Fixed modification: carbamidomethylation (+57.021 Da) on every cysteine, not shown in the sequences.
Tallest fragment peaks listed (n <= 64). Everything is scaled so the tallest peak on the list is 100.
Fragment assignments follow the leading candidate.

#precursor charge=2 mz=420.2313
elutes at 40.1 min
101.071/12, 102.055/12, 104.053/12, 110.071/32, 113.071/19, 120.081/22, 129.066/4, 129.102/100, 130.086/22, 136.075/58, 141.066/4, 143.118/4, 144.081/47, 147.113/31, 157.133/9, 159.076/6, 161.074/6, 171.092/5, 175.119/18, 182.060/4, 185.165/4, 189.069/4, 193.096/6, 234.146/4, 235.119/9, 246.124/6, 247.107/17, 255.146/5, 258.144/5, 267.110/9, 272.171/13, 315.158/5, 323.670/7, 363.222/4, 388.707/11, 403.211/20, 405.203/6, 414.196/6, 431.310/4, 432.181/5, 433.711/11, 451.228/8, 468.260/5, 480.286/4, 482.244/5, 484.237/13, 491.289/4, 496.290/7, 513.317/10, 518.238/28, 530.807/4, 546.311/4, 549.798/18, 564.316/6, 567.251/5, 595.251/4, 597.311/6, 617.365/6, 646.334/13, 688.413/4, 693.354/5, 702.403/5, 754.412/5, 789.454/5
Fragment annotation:
147.113 → y1 +K
702.403 → y6
267.110 → b2 +HE
451.228 → b4 +AL
564.316 → b5 +L
693.354 → b6 +E
129.102 → y1-18
130.086 → y1-17
258.144 → y2-18
546.311 → b5-18
102.055 → imm. E
110.071 → imm. H
Likeliest peptide: HEALLEK (90%)
Modifications: none | Theoretical neutral mass: 838.4549 Da | Precursor error: -8.1 ppm | Intensity explained: 31% | Cleavages seen: 5 of 6 | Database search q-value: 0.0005 | Observed mass: 838.448 Da | Residues the ladder does not order: A3-L4

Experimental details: Enzymatic digestion was performed using trypsin. Fragmentation by HCD; spectra measured on Orbitrap Exploris 480.